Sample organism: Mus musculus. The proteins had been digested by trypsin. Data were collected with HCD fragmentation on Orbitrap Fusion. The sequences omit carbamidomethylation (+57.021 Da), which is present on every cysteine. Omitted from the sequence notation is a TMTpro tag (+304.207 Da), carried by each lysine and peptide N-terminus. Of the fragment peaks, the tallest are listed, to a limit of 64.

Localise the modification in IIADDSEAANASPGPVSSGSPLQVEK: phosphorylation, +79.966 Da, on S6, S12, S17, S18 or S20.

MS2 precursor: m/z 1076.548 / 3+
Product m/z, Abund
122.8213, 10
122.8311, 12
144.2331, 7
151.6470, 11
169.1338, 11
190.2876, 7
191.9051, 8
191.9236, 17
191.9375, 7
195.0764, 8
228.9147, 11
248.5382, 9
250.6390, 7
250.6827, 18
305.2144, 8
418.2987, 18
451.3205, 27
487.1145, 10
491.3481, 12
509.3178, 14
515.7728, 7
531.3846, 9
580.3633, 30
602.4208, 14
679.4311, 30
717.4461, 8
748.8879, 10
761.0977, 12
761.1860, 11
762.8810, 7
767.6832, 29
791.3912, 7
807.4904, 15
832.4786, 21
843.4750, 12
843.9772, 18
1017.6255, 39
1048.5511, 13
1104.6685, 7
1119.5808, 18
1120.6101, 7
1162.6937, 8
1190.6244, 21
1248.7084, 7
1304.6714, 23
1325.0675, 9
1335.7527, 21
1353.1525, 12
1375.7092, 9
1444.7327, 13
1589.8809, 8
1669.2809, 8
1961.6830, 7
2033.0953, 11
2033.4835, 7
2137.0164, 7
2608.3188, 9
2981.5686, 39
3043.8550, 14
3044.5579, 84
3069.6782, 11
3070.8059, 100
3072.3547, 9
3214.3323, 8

Checked against y14^2 at 843.4750 and y10 at 1335.7527: S12 fits, no fit for S17. Modification at S12 explains b8 at 1119.5808, b9 at 1190.6244 and b10 at 1304.6714; modification at S6 does not. Take y14^2 at 843.4750, y9 at 1248.7084 and y10 at 1335.7527: this evidence fits S12 and not S18. The modification resides on S12; written in full, IIADDSEAANAS[Phospho]PGPVSSGSPLQVEK.

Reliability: 0.99
Annotated peaks:
mz,ion
305.2144,tag ion
418.2987,b1
451.3205,y1
509.3178,y6^2
531.3846,b2
580.3633,y2
602.4208,b3
679.4311,y3
717.4461,b4
807.4904,y4
832.4786,b5
843.4750,y14^2
843.9772,y14^2 iso1
1017.6255,y6
1048.5511,b7
1104.6685,y7
1119.5808,b8
1190.6244,b9
1248.7084,y9
1304.6714,b10
1335.7527,y10
1375.7092,b11
1444.7327,b12-H3PO4